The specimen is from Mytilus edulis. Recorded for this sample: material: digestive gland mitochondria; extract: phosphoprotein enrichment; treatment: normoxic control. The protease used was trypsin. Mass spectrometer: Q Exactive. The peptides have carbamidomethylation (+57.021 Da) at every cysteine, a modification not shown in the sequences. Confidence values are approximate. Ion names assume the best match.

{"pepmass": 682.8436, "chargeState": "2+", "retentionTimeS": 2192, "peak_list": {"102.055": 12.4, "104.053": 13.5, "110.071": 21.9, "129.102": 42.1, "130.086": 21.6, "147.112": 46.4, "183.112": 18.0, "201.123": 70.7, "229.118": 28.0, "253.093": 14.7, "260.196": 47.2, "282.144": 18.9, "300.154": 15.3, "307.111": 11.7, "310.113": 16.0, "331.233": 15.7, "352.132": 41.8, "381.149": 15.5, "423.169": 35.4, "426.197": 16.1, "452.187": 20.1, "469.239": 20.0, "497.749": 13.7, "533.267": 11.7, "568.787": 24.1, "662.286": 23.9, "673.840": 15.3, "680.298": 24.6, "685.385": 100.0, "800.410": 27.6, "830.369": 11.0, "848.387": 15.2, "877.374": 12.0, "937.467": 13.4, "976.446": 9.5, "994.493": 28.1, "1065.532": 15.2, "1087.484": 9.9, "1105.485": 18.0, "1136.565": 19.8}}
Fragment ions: 147.112 is y1 | 260.196 is y2 | 685.385 is y6 | 800.410 is y7 | 937.467 is y8 | 469.239 is y8++ | 994.493 is y9 | 497.749 is y9++ | 1065.532 is y10 | 533.267 is y10++ | 1136.565 is y11 | 568.787 is y11++ | 229.118 is b2 | 300.154 is b3 | 680.298 is b7 | 848.387 is b9 | 976.446 is b10 | 1105.485 is b11 | 129.102 is y1-H2O | 130.086 is y1-NH3 | 282.144 is b3-H2O | 662.286 is b7-H2O | 830.369 is b9-H2O | 1087.484 is b11-H2O | 102.055 is a1 | 201.123 is a2 | 673.840 is p-H2O++ | 253.093 is internal HD | 310.113 is internal GHD | 381.149 is internal AGHD | 426.197 is internal PAQE | 110.071 is immonium H
Putative IDs: {"EVAAGHDPAQELK": "confident, 99%"}
PTMs: none; Precursor error: -0.4 ppm; Share of listed intensity explained: 82%; Cleavages seen: 10 of 12; Organism: Mytilus edulis; Precursor neutral mass: 1363.673 Da; Residues whose order the peaks leave open: E1-V2, P8-A9